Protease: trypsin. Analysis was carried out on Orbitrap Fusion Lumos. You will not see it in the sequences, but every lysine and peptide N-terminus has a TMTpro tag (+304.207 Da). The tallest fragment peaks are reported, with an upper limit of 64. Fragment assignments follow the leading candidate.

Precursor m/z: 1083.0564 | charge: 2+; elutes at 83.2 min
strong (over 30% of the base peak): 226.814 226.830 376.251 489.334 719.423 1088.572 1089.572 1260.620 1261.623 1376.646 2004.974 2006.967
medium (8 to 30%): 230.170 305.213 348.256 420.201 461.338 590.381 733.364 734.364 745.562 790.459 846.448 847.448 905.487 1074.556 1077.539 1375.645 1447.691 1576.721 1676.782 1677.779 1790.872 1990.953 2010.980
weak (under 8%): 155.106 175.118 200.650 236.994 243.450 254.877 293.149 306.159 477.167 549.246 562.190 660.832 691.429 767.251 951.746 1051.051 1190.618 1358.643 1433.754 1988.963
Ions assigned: 175.118 = y1 | 306.159 = y2 | 420.201 = y3 | 549.246 = y4 | 733.364 = y6 | 846.448 = y7 | 1088.572 = y9 | 1260.620 = y11 | 1375.645 = y12 | 1676.782 = y15 | 376.251 = b1 | 489.334 = b2 | 590.381 = b3 | 719.423 = b4 | 790.459 = b5 | 905.487 = b6 | 1077.539 = b8 | 1190.618 = b9 | 348.256 = a1 | 461.338 = a2 | 691.429 = a4 | 305.213 = tag ion | 1261.623 = y11+i | 1376.646 = y12+i | 1677.779 = y15+i
Possible identities:
1. ALTEAN[Deamidated]GDIELAIENMR - 99%
Modified residues: deamidation on N6
Mass error: -1.1 ppm
Explained intensity: 58%
Backbone bonds with an ion: 14 of 16
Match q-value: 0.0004
Observed mass: 2164.098 Da
Order not shown by the fragments: G7-D8, A12-I13